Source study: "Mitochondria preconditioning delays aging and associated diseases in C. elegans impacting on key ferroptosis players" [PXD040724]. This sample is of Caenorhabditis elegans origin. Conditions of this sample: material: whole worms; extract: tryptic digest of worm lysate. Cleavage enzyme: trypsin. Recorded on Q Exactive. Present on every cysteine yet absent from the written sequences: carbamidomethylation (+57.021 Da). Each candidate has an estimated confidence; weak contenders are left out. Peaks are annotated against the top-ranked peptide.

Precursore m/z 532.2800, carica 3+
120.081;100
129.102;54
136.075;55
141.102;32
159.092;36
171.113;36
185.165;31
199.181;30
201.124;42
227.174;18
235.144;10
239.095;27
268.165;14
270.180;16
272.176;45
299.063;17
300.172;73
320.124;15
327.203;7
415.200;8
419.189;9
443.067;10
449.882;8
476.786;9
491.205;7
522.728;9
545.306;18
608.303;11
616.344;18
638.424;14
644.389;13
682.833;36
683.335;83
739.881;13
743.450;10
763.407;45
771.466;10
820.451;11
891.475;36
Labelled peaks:
- 120.081: immonium F
- 136.075: immonium Y
- 129.102: y1-H2O
- 763.407: y7
- 171.113: b2
- 891.475: y9
- 616.344: y6
- 545.306: y5
Candidates:
1. VAEYIQGAFANGNIK (90%)
Calculated mass: 1593.8151 Da | Matched intensity: 35% | Species: Caenorhabditis elegans